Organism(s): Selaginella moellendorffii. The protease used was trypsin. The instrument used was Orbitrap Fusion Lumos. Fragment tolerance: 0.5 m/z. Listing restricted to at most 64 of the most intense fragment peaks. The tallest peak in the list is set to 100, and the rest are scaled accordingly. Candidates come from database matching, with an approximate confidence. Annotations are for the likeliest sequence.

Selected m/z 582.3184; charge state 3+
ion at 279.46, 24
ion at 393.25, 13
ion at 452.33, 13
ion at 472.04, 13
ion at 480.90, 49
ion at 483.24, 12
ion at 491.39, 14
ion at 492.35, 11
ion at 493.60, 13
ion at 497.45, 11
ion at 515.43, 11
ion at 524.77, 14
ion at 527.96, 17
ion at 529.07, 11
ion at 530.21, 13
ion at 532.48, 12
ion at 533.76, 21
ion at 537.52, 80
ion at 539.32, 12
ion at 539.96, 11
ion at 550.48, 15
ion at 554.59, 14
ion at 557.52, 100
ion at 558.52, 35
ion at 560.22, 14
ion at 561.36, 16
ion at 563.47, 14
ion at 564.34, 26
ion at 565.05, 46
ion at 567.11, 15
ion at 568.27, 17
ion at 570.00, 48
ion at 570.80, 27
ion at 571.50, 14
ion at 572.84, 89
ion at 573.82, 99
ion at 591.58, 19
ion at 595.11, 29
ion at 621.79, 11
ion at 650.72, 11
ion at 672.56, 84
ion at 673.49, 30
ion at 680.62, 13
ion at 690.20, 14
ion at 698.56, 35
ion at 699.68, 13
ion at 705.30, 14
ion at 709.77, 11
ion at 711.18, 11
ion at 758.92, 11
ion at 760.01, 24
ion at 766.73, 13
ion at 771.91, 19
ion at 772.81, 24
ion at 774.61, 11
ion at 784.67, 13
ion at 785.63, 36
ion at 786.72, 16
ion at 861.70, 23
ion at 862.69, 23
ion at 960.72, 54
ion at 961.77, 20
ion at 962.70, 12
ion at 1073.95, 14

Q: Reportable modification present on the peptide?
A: Modifications to report: none.

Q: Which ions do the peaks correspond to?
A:
mz,ion
557.52,y5
279.46,y5²⁺
672.56,y6 +D
785.63,y7 +L
573.82,y10²⁺ +VYV
698.56,b6
960.72,b8 +YV
480.90,b8²⁺
537.52,b9²⁺ +L
595.11,b10²⁺ +D
472.04,b8-H2O²⁺
571.50,a5
558.52,y5 13C
673.49,y6 13C
699.68,b6 13C
786.72,y7 13C
961.77,b8 13C

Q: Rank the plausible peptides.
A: {"NLYHAVYVLDPVSVR": "99%"}

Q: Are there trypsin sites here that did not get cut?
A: No, none.

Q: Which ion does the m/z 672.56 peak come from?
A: Peak at m/z 672.56, assigned y6: the last 6 residues (DPVSVR), charge 1+.

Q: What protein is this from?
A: Glycosyltransferase in CAZY family GT24 (GT24A1, D8T892), residues 503 to 517.